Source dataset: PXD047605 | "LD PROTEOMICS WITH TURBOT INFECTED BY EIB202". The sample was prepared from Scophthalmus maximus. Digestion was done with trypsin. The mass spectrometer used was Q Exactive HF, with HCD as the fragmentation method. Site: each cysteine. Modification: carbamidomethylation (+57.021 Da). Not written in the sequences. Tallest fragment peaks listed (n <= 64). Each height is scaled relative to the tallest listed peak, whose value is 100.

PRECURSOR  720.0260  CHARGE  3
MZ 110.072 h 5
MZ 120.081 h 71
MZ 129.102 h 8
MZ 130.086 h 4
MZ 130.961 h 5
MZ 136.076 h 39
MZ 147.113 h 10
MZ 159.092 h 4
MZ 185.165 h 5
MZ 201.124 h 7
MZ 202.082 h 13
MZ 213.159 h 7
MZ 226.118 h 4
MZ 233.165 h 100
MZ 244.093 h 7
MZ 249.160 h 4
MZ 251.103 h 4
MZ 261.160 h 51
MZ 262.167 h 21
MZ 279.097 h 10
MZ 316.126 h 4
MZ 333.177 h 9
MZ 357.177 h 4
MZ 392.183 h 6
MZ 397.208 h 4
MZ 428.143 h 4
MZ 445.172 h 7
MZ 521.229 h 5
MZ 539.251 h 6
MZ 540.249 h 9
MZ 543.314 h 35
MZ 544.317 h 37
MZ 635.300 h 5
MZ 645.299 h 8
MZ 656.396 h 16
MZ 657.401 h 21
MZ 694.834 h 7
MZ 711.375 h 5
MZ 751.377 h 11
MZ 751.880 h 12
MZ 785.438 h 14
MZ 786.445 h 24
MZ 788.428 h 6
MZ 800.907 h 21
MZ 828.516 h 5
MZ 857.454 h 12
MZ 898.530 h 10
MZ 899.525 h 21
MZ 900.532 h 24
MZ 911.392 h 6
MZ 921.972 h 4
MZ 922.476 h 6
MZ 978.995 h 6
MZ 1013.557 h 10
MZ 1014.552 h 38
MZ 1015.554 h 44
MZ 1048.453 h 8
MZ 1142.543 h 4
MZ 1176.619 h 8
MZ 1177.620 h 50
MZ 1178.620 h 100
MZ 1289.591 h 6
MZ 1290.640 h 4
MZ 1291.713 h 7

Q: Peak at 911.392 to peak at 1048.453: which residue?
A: The interval measures 137.061 and matches histidine (H), residue mass 137.059.

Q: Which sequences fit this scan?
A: SNNEIVLVLQHFENCVDK
Confidence: 99%

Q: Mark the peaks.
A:
Imm-H	110.072
Imm-F	120.081
y1-H2O	129.102
y1-NH3	130.086
y1	147.113
b2	202.082
b3	316.126
internal NEI	357.177
b4-NH3	428.143
b4	445.172
y10^2+	645.299
y11^2+	694.834
y12^2+	751.377
y12^2+ 13C	751.880
y13^2+	800.907
y14^2+	857.454
y7	911.392
y15^2+	921.972
y15^2+ 13C	922.476
y16^2+	978.995
y8	1048.453
y10	1289.591
Probable co-eluting peptide: FLYDLELPIADK/2 at m/z 718.89, with b2 261.160, y3 333.177, b4 539.251, y5 543.314, y6 656.396, y7 785.438, y8 898.530, y9 1013.557, y10 1176.619